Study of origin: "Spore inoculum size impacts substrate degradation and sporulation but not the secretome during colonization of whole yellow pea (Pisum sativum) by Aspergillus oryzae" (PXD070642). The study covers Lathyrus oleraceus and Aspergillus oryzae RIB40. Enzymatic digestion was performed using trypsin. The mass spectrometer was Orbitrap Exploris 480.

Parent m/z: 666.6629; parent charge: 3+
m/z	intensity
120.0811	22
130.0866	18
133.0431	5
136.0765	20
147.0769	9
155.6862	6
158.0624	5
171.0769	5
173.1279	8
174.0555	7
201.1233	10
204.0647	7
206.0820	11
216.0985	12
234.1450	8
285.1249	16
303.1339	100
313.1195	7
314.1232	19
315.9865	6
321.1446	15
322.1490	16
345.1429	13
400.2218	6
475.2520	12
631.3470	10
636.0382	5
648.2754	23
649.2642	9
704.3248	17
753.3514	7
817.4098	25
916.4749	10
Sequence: NTLAFFSGNEVINDGPSSK as its M+1 isotope
Match confidence: 90%
Other contenders: n/a
Monoisotopic mass: 1995.9538 Da; Backbone bonds with an ion: 7 of 18; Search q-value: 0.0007; Observed mass: 1996.967 Da (M+1 peak); Residues whose order the peaks leave open: N1-T2, L3-A4, F5-E10, N13-D14, G15-S17, S18-K19
Assignments: {"120.08": "F immonium", "130.09": "y1-NH3", "216.10": "b2", "234.15": "y2", "400.22": "b4", "475.25": "y5", "704.32": "y7", "817.41": "y8", "916.47": "y9"}